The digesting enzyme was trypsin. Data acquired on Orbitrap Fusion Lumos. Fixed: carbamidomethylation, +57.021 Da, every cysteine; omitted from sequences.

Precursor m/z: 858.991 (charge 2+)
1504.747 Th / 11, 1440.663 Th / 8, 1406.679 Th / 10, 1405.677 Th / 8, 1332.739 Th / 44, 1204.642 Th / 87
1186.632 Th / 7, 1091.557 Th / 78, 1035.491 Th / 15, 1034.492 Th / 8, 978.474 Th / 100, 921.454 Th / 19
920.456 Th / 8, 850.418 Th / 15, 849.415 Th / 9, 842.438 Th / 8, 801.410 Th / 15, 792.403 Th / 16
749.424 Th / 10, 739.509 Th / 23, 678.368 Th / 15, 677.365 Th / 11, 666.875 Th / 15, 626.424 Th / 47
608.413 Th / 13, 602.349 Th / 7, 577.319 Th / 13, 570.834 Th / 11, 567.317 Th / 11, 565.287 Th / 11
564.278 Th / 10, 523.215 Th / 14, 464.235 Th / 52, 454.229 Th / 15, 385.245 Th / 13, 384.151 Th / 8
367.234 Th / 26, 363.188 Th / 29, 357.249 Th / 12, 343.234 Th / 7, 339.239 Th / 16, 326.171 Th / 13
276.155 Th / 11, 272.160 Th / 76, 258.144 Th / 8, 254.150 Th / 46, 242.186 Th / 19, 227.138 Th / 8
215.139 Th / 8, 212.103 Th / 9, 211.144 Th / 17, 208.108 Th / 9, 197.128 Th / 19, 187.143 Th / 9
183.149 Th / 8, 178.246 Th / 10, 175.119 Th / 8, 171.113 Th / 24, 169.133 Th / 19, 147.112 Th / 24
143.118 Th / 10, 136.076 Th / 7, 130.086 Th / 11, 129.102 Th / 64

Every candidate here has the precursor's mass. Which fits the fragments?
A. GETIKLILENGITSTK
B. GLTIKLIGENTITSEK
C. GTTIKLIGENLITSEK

Chosen: B (GLTIKLIGENTITSEK). b and y ion matches: 2 for A, 19 for B and 6 for C.

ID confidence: 99%
Peaks accounted for: [(978.474, "y9"), (1204.642, "y11"), (1091.557, "y10"), (272.160, "b3"), (129.102, "y1-H2O"), (464.235, "y4"), (626.424, "b6"), (254.150, "b3-H2O"), (1332.739, "y12"), (363.188, "y3"), (367.234, "b4-H2O"), (171.113, "b2"), (147.112, "y1"), (739.509, "b7"), (197.128, "int LT-H2O"), (921.454, "y8"), (242.186, "int IK"), (792.403, "y7"), (666.875, "y12²⁺"), (678.368, "y6"), (385.245, "b4"), (608.413, "b6-H2O"), (577.319, "y5"), (357.249, "a4"), (130.086, "y1-NH3"), (570.834, "b11²⁺"), (276.155, "y2"), (143.118, "a2"), (187.143, "int LT-CO"), (258.144, "y2-H2O"), (215.139, "int LT"), (1186.632, "y11-H2O"), (343.234, "int TIK")]
Probably co-isolated: IPVEQLNAGDIGCTVK/2 at m/z 857.44, with b2 211.144, y5 564.278, b5 567.317, y6 677.365, y8 849.415, y9 920.456, y10 1034.492